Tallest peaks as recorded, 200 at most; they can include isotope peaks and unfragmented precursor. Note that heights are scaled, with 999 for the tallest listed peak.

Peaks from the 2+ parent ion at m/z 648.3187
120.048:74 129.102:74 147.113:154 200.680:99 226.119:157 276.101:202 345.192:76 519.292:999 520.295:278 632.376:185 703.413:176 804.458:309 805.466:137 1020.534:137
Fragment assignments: 147.113: y1 +K, 519.292: y5, 632.376: y6 +L, 703.413: y7 +A, 804.458: y8 +T, 1020.534: y10 +SE, 276.101: b3 +AGM[+15.9949], 129.102: y1-H2O, 226.119: internal-PGA, 520.295: y5 iso1, 805.466: y8 iso1
Top hit: AGM[+15.9949]SETALPGAFK [99%]
Modified residues: oxidation on M3
Formula: C56H90N14O19S
Matched intensity: 92%
Backbone bonds with an ion: 6 of 12
Stretches of unproven order: A1-M3, S4-E5, P9-F12

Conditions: Sample from Homo sapiens. Experimental condition: material: neutrophil extracellular trap proteins (nuclease-released); treatment: A23187 (calcium ionophore); dose: 3.8 µM; time: 4 h stimulation; medium: RPMI 1640 with 2% human AB serum. Peptides were produced with trypsin as the protease. Measurements were performed with Q Exactive as the instrument.